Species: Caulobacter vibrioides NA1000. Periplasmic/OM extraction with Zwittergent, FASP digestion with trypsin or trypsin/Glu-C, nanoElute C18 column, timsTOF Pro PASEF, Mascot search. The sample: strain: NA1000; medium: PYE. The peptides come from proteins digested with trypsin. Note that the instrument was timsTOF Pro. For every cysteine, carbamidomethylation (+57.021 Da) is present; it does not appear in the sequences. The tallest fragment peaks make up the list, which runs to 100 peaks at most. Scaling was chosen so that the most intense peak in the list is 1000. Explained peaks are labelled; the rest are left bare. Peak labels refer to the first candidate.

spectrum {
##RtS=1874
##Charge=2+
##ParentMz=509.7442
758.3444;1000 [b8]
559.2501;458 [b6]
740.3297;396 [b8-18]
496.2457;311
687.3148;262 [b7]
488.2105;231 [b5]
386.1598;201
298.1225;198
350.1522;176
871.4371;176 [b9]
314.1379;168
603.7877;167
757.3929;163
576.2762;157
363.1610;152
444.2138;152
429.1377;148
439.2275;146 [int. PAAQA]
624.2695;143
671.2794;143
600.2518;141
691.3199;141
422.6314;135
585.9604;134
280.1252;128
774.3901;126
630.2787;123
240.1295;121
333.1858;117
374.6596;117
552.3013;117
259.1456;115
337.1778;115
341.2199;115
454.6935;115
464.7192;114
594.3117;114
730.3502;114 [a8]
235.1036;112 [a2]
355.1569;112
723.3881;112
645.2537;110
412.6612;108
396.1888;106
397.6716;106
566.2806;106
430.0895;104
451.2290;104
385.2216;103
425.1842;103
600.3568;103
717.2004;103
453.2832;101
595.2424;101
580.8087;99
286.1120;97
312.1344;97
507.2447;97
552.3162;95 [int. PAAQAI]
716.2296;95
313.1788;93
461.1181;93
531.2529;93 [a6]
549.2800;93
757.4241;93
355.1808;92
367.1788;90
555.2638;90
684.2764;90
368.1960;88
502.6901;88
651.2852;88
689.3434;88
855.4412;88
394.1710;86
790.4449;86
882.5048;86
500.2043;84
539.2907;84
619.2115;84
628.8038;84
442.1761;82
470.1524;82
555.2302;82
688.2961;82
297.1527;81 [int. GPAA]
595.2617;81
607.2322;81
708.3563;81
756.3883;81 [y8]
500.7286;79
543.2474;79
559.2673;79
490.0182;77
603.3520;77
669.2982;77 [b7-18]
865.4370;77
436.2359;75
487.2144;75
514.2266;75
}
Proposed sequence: DFGPAAQAIE
Est. probability: 0.98
Mods: none; Formula: C45H67N11O16; Monoisotopic mass: 1017.4767 Da; Mass error: -2.8 ppm; Cleavages seen: 6 of 9; From protein: PiuB-related membrane protein (CCNA_03616, A0A0H3CDU1); Taxon: Caulobacter vibrioides; Measured neutral mass: 1017.474 Da